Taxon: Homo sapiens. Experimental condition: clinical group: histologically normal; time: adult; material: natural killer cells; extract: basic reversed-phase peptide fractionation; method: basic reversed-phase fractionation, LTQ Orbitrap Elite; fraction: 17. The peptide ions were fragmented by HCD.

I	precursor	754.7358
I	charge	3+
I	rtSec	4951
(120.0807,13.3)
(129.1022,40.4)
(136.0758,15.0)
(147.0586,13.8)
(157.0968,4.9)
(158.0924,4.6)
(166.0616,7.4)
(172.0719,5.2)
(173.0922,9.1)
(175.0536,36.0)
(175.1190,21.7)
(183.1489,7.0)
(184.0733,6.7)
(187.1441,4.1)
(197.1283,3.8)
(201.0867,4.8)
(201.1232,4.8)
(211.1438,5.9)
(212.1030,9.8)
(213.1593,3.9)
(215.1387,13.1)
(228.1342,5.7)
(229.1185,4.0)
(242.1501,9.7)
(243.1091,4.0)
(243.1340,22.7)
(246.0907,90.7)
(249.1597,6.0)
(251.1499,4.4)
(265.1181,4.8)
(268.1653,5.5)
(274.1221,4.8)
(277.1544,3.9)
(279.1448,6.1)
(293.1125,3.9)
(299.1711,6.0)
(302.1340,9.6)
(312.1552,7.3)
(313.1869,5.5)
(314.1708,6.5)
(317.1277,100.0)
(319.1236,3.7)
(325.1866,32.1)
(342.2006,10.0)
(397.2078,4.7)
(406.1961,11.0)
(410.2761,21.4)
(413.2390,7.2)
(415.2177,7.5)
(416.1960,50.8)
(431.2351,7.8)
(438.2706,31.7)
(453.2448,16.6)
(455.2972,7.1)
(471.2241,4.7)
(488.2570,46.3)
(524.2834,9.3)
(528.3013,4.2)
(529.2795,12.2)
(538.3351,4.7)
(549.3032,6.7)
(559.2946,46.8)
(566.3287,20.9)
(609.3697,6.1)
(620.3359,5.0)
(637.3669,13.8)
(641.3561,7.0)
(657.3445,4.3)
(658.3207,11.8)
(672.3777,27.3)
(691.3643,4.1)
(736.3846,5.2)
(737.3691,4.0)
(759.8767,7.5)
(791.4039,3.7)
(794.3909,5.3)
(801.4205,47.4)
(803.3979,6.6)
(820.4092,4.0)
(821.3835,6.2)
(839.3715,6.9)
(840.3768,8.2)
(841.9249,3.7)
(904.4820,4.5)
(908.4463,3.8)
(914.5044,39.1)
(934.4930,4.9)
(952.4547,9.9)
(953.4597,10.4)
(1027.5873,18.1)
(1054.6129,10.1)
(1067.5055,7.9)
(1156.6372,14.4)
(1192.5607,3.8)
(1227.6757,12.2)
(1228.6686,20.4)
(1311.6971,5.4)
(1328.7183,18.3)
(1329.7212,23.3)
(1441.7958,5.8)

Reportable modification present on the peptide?
Yes. Present: carbamylation on the N-terminus.

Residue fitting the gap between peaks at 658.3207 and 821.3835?
The gap comes to 163.0628. The residue that fits is tyrosine (Y), residue mass 163.0633.

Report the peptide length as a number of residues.
It contains 21 residues.

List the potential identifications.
{"[Carbamyl]-MAAVLEYLTAEILELAGNAAR": "confident"}

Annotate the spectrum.
| m/z | ion |
|---|---|
| 317.13 | b3 |
| 246.09 | b2 |
| 416.20 | b4 |
| 801.42 | y8 |
| 559.29 | y6 |
| 488.26 | y5 |
| 914.50 | y9 |
| 175.05 | b1 |
| 672.38 | y7 |
| 1329.72 | y13 isotope |
| 243.13 | internal LE |
| 175.12 | y1 |
| 1328.72 | y13 |
| 1027.59 | y10 |
| 136.08 | Y immonium |
| 1156.64 | y11 |
| 147.06 | a1 |
| 215.14 | internal LT |
| 1227.68 | y12 |
| 529.28 | b5 |
| 658.32 | b6 |
| 406.20 | internal LEY |
| 342.20 | internal VLE |
| 242.15 | internal AAV |
| 302.13 | internal TAE |
| 173.09 | internal TA |
| 431.24 | y4 |
| 415.22 | internal LTAE |
| 413.24 | internal AVLE |
| 314.17 | internal AEI |
| 821.38 | b7 |
| 249.16 | internal YL-CO |
| 1441.80 | y14 |
| 1311.70 | y13-NH3 |
| 172.07 | internal GN |
| 265.12 | internal EY-CO |
| 201.09 | internal AE |
| 158.09 | y1-NH3 |
| 187.14 | internal LT-CO |
| 243.11 | internal AGN |
| 293.11 | internal EY |
| 277.15 | internal YL |
| 213.16 | internal VL |
| 197.13 | internal LT-H2O |